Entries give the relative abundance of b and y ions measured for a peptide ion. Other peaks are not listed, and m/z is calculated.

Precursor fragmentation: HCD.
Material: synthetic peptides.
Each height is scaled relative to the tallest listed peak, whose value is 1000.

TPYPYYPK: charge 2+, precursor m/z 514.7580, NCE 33
667.345  1000 [y5];
244.166  531 [y2];
199.108  397 [b2];
464.234  323 [y7^2];
830.408  274 [y6];
407.229  196 [y3];
334.176  183 [y5^2];
362.171  157 [b3];
147.113  147 [y1];
415.708  116 [y6^2];
570.292  83 [y4];
927.461  66 [y7];
622.287  44 [b5];
785.350  41 [b6];
459.224  14 [b4]

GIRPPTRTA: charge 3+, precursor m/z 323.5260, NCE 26
399.733  1000 [y7^2];
327.214  221 [b3];
545.304  186 [y5];
448.251  174 [y4];
642.357  111 [y6];
456.275  82 [y8^2];
164.111  62 [b3^2];
424.267  61 [b4];
347.204  60 [y3];
321.682  52 [y6^2];
171.113  30 [b2];
273.156  22 [y5^2];
191.103  13 [y2]

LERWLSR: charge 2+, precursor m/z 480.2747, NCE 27
359.211  1000 [y5^2];
175.119  603 [y1];
785.430  440 [b6];
561.314  439 [y4];
399.235  245 [b3];
698.398  226 [b5];
243.134  183 [b2];
262.151  118 [y2];
423.733  105 [y6^2];
375.235  92 [y3];
585.314  73 [b4]

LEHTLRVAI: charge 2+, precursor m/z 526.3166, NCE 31
405.253  1000 [y7^2];
458.309  416 [y4];
375.716  408 [b6^2];
380.193  354 [b3];
460.769  278 [b8^2];
132.102  274 [y1];
243.134  241 [b2];
469.775  182 [y8^2];
203.139  91 [y2];
481.241  83 [b4];
425.251  71 [b7^2]

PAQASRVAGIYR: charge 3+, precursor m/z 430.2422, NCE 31
596.333  1000 [y11^2];
560.815  583 [y10^2];
496.785  202 [y9^2];
169.097  108 [b2];
175.119  75 [y1];
579.325  63 [y5];
461.267  49 [y8^2];
508.288  34 [y4];
297.156  32 [b3];
678.393  19 [y6];
338.182  19 [y2];
306.167  14 [b6^2];
391.219  13 [b8^2]